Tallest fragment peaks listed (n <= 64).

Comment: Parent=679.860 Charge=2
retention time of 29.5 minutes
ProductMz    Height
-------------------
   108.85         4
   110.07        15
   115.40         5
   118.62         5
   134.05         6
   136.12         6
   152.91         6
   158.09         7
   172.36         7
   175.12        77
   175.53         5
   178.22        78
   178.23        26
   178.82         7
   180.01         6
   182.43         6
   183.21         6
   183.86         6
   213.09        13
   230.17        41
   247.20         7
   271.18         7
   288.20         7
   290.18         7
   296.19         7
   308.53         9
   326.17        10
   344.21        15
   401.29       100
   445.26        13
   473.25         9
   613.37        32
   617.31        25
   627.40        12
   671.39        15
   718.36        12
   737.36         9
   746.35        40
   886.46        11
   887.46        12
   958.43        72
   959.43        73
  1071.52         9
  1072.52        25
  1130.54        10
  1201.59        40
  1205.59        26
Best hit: (+229.16)-NEGSEPDLIR
ID confidence: near certain, 99%
PTMs: a TMT 6/10/11-plex tag on the N-terminus | Elemental formula: C54[13C]4H96N15[15N]O21 | Calculated mass: 1357.7040 Da | Bonds covered: 7 of 9 | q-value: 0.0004 | Protein match: Syntaxin-8 (Stx8, Q9Z2Q7) | Residues whose order the peaks leave open: G3-S4, P6-D7
Ions assigned: 158.09 y1-NH3 | 175.12 y1 | 213.09 internal PD | 230.17 tag ion | 271.18 y2-NH3 | 288.20 y2 | 326.17 internal PDL | 344.21 b1 | 401.29 y3 | 445.26 a2 | 473.25 b2 | 613.37 y5 | 617.31 b4 | 718.36 a5 | 746.35 b5 | 886.46 y8 | 887.46 y8 M+1 | 958.43 b7 | 959.43 b7 M+1 | 1071.52 b8

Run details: Source species: Rattus norvegicus. Protein cleavage by trypsin. Spectra from Q Exactive, fragmentation method HCD.